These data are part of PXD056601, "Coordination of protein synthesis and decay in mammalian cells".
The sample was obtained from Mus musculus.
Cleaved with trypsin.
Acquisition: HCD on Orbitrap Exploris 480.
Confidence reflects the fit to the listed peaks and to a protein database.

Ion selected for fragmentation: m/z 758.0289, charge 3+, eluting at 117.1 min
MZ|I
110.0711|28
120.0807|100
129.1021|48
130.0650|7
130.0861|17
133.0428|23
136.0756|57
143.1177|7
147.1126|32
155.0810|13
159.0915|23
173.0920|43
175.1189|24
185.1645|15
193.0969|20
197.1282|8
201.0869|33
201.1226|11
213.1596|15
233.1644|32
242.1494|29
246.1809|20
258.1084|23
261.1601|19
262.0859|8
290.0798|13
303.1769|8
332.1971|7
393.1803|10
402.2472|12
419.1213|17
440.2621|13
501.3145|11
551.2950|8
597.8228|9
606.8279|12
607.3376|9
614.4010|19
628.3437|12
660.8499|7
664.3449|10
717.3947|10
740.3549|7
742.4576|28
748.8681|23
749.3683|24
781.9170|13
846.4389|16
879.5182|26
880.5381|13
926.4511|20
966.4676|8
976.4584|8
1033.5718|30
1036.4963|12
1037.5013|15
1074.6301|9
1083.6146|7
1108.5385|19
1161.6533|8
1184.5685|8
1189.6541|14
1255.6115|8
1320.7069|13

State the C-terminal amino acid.
Lysine, written K.

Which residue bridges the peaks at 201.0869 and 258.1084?
Observed 57.0215, residue mass 57.0215, matched to glycine (G).

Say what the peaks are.
147.1126: y1 +K | 246.1809: y2 +V | 1074.6301: y9 | 1189.6541: y10 +D | 1320.7069: y11 +M | 660.8499: y11++ | 717.3947: y12++ +L | 781.9170: y13++ +E | 846.4389: y14++ +E | 926.4511: y15++ +C[+57.0215] | 1036.4963: y17++ +GY | 201.0869: b2 +AE | 258.1084: b3 +G | 129.1021: y1-H2O | 130.0861: y1-NH3 | 173.0920: a2 | 419.1213: internal-C[+57.0215]EE | 120.0807: immonium F | 133.0428: immonium C(cam) | 136.0756: immonium Y

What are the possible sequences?
AEGYC[+57.0215]EELMDTFRPDIVVK
Conf.: high, 90%

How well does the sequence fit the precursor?
The calculated m/z equals 758.0257; accordingly, the error equals +4.3 ppm.